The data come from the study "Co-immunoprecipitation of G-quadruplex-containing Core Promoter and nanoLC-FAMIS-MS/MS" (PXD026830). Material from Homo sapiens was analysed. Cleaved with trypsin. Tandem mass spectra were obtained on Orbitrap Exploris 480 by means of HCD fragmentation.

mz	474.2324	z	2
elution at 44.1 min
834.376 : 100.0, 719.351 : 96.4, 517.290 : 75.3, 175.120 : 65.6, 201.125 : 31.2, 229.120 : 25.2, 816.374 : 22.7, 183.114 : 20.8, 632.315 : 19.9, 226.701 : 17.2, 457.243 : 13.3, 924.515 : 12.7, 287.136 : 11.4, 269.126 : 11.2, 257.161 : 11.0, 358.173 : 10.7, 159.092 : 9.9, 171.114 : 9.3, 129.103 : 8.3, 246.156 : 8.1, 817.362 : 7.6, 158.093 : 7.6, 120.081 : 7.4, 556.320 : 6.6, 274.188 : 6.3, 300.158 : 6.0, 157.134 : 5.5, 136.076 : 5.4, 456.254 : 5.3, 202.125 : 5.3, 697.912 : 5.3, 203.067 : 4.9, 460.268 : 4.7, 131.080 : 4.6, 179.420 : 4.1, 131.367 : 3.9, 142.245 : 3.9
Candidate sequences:
1. IDSDGWVR, 0.99
Formula: C41H62N12O14
Monoisotopic mass: 946.4508 Da
Intensity explained: 68%
Bonds covered: 7 of 7
Protein: DNA repair protein complementing XP-C cells (XPC, Q01831)
Protein positions: 572-579
Taxon: Homo sapiens
Termini: one end was not made by the enzyme
Assignments: 158.093 = y1-17; 159.092 = immonium W; 175.120 = y1; 201.125 = a2; 203.067 = internal-DS; 229.120 = b2; 257.161 = y2-17; 274.188 = y2; 460.268 = y3; 517.290 = y4; 632.315 = y5; 719.351 = y6; 834.376 = y7